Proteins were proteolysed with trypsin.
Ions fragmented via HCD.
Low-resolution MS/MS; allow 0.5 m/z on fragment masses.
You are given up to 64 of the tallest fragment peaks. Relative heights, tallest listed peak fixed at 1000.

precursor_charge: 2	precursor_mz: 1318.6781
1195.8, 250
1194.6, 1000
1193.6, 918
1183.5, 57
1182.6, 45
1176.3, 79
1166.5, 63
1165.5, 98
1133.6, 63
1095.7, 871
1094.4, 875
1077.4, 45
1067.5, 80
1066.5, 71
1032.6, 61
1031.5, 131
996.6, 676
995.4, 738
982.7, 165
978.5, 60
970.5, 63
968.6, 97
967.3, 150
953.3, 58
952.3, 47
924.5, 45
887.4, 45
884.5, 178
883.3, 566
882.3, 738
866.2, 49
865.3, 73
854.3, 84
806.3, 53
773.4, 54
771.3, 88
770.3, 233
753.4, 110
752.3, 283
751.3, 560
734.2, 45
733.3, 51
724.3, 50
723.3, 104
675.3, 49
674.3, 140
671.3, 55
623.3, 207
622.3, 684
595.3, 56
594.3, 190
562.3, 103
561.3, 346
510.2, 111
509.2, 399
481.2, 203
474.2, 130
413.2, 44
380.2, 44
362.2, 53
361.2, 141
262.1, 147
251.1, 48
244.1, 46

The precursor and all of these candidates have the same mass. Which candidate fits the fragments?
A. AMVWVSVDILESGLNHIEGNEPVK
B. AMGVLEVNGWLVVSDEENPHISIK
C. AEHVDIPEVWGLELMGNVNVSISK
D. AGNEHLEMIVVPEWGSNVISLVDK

Candidate D. Matched b and y ions by option: 3 for A, 4 for B, 2 for C and 16 for D.

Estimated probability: 99%
Ion assignments: 1193.6 b11 | 1094.4 b10 | 882.3 b8 | 995.4 b9 | 622.3 b6 | 751.3 b7 | 509.2 b5 | 561.3 y5 | 752.3 b7 isotope | 623.3 b6 isotope | 481.2 a5 | 594.3 a6 | 262.1 y2 | 361.2 y3 | 674.3 y6 | 1031.5 y10 | 474.2 y4 | 510.2 b5 isotope | 723.3 a7 | 562.3 y5 isotope | 1165.5 a11 | 854.3 a8 | 865.3 b8-NH3 | 1066.5 a10 | 1032.6 y10 isotope | 978.5 b9-NH3 | 773.4 y7 | 733.3 b7-H2O | 866.2 b8-NH3 isotope | 675.3 y6 isotope | 244.1 y2-H2O | 1077.4 b10-NH3 | 887.4 y8